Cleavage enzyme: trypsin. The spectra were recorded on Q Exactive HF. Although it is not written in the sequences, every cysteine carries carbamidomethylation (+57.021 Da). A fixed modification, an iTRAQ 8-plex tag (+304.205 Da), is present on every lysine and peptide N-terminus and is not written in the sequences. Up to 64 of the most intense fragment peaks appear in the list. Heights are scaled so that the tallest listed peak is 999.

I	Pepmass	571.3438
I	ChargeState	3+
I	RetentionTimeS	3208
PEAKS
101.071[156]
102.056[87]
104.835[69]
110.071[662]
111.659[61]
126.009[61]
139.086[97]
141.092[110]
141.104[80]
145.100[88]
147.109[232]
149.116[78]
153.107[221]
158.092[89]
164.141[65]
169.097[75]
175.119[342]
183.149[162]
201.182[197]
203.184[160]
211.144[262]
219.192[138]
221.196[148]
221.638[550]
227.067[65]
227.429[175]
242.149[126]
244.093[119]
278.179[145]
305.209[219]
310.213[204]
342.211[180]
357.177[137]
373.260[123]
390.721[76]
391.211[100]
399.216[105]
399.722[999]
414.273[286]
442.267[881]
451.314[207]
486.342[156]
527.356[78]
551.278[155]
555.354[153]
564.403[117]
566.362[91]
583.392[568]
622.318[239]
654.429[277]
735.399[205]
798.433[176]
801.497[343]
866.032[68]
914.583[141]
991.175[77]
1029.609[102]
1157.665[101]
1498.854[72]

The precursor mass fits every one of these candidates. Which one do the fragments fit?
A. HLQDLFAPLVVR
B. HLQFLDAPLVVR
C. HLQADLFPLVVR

The peptide is HLQDLFAPLVVR (A). Per candidate, the matched b and y ions number 16 for A, 12 for B and 11 for C.

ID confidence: 99%
Peak assignments: 399.722 [b4++] | 442.267 [b1] | 110.071 [Imm-H] | 583.392 [y5] | 221.638 [b1++] | 801.497 [y7] | 175.119 [y1] | 414.273 [a1] | 654.429 [y6] | 211.144 [int. PL] | 310.213 [int. PLV] | 342.211 [b3++] | 798.433 [b4] | 183.149 [int. PL-CO] | 486.342 [y4] | 101.071 [Imm-Q] | 555.354 [b2] | 278.179 [b2++] | 914.583 [y8] | 357.177 [int. LQD] | 242.149 [int. LQ] | 373.260 [y3] | 244.093 [int. QD] | 1029.609 [y9] | 1157.665 [y10] | 391.211 [b4-NH3++] | 566.362 [y5-NH3] | 158.092 [y1-NH3] | 527.356 [a2] | 390.721 [b4-H2O++] | 169.097 [int. AP]